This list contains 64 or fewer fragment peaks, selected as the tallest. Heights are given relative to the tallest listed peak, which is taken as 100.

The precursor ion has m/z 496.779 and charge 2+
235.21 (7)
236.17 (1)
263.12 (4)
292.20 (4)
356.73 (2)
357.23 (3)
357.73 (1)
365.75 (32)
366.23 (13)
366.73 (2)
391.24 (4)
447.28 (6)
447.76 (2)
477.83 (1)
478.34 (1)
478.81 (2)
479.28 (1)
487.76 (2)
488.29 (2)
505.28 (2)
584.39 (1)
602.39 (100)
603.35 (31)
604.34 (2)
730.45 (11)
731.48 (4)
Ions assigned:
- 602.39: y6
- 730.45: y7
- 365.75: y7++
- 447.28: y8++
- 263.12: b2
- 391.24: b3
- 235.21: a2
- 487.76: precursor-H2O++
- 603.35: y6 M+1
- 731.48: y7 M+1
Rank 1: VYKPTTAGR
Probability correct: 0.99
Modifications: none
Calculated mass: 991.5451 Da
Cleavages seen: 3 of 8
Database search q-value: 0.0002
Organism: Bifidobacterium longum
Neutral mass: 991.543 Da
Order taken from the database: P4-R9

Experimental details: The study's record names Bifidobacterium longum subsp. infantis and Bifidobacterium longum subsp. infantis ATCC 15697 = JCM 1222 = DSM 20088. The study tests whether Bifidobacterium longum subsp. infantis can use the nitrogen in N-acetylglucosamine (NAG), an amino sugar residue of human milk oligosaccharides, as a nitrogen source. The type strain was grown in modified MRS with complex nitrogen, L-cysteine only, or L-cysteine plus NAG, in triplicate. Some cultures carried 15N-labeled NAG or 15N-labeled L-cysteine so that incorporation into the proteome could be tracked and compared. Digestion was done with trypsin. Acquisition was done on Orbitrap Fusion. The fragment scans are low resolution (about ±0.5 m/z).